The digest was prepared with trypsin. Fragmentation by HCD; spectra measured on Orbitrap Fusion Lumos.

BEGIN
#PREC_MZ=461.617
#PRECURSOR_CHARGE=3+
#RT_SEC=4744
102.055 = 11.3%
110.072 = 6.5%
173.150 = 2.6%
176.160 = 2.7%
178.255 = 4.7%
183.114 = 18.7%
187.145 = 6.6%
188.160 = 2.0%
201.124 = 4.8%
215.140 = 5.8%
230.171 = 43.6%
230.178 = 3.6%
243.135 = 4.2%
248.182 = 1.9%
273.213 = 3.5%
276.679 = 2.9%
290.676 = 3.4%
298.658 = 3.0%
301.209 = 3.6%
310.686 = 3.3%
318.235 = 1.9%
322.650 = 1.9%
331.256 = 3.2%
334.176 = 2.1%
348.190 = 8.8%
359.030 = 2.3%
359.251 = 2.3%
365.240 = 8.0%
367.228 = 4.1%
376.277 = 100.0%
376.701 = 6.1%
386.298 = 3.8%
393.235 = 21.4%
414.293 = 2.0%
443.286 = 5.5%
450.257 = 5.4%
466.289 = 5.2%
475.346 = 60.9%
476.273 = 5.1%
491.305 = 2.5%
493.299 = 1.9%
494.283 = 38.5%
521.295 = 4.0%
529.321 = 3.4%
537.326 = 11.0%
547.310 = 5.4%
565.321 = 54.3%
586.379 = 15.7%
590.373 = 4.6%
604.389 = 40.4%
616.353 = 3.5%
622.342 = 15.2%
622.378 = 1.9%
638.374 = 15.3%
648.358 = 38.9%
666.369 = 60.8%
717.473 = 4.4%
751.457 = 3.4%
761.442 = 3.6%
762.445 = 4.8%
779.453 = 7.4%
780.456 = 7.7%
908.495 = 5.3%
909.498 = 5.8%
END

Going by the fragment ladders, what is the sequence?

The precursor ion at m/z 461.617 carries charge 3+, so its neutral mass is 1381.829 Da.

The y series is read from the C-terminus and starts from water plus a proton (19.018):
y1 376.277: +357.259 = K(+229.16)
y2 475.346: +99.069 = V
y3 604.389: +129.043 = E
y4 717.473: +113.084 = L/I
The last y ion falls 665.36 short of MH+, which corresponds to residues not identified by this step

b series (read from the N-terminus; start 1.007, a proton):
b1 393.235: +392.228 = Y with the terminal +229.16
b2 494.283: +101.048 = T
b3 565.321: +71.038 = A
b4 666.369: +101.048 = T
b5 779.453: +113.084 = L/I
b6 908.495: +129.042 = E
The whole peptide (MH+ - H2O) lies 456.33 above the last b ion, matching maybe K(+229.16) + V; order not shown

Matched peptide: [TMT6plex]-YTATIEVK[TMT6plex]. Calculated mass: 1381.822 Da. The steps do not tell L from I, so the letters chosen there are not shown by the ladders.

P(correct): 0.99
Annotation:
102.06	imm E
187.15	TI-CO internal
215.14	TI internal
230.17	tag ion
243.14	IE internal
359.25	y1-NH3
365.24	a1
376.28	y1
393.24	b1
466.29	a2
475.35	y2
476.27	b2-H2O
494.28	b2
537.33	a3
547.31	b3-H2O
565.32	b3
586.38	y3-H2O
604.39	y3
638.37	a4
648.36	b4-H2O
666.37	b4
717.47	y4
751.46	a5
761.44	b5-H2O
779.45	b5
908.50	b6
909.50	b6 M+1